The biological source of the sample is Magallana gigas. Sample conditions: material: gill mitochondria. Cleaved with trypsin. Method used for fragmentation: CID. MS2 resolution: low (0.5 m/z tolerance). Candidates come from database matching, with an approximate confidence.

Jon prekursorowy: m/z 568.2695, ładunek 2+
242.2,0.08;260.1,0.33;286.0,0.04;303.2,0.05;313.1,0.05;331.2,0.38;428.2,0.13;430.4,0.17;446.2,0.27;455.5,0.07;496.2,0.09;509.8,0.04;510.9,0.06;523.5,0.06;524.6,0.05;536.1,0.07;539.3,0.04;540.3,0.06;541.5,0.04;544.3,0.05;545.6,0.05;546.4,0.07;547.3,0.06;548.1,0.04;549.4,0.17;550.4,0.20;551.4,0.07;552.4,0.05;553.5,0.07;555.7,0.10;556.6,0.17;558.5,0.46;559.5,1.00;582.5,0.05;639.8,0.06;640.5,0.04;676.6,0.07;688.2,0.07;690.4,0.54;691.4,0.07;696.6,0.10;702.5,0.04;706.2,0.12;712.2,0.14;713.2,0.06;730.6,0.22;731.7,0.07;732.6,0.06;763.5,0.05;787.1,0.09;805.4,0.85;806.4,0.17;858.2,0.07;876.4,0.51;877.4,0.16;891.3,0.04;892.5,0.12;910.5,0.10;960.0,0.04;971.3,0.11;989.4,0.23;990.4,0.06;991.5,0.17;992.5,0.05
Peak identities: y4 at 430.4 | y6 at 690.4 | y8 at 876.4 | y9 at 991.5 | y9++ at 496.2 | b5 at 446.2 | b7 at 706.2 | b10 at 989.4 | b5-H2O at 428.2 | b7-H2O at 688.2 | a4 at 303.2 | y2-H2O or b3-H2O at 242.2 | b3 or y2 at 260.1 | b4 or y3 at 331.2 | y7 or b8 at 805.4 | y6 isotope at 691.4 | y8 isotope at 877.4 | b10 isotope at 990.4 | y9 isotope at 992.5
Best candidate: SGDADMEVALK - 99%
Precursor mass error: +1.5 ppm; Explained intensity: 47%; Bonds covered: 5 of 10; Observed mass: 1134.524 Da